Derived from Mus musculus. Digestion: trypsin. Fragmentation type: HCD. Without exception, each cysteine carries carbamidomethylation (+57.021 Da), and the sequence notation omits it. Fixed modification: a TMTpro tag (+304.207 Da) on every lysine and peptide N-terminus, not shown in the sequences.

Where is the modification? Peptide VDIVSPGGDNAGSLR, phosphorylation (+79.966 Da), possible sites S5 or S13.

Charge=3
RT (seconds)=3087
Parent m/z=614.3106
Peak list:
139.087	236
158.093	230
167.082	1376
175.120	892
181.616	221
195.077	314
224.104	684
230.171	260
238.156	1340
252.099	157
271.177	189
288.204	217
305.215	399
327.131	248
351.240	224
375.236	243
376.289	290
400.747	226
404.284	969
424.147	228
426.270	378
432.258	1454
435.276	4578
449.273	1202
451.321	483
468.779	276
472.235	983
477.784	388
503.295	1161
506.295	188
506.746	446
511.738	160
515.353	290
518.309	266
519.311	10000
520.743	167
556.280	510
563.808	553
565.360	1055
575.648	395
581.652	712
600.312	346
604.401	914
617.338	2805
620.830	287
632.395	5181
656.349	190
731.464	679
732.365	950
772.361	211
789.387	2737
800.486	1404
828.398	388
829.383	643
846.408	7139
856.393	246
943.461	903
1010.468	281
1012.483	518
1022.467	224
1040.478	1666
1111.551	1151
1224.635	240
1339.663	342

The fragment evidence, y6 at 617.338, y8 at 789.387 and y9 at 846.408, agrees with S5 but not with S13. The modification is on S5: VDIVS(ph)PGGDNAGSLR.

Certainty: 99%
Assignments:
158.093	y1-17
175.120	y1
271.177	y2-17
288.204	y2
305.215	tag ion
327.131	int PGGD
375.236	y3
376.289	a1
404.284	b1
432.258	y4
472.235	y10(2+)
503.295	y5
506.746	y11-98(2+)
519.311	b2
556.280	y12-98(2+)
581.652	precursor-98(3+)
600.312	y6-17
604.401	a3
617.338	y6
632.395	b3
731.464	b4
732.365	y7
772.361	y8-17
789.387	y8
800.486	b5-98
828.398	y9-18
829.383	y9-17
846.408	y9
943.461	y10
1012.483	y11-98
1111.551	y12-98
1224.635	y13-98
1339.663	y14-98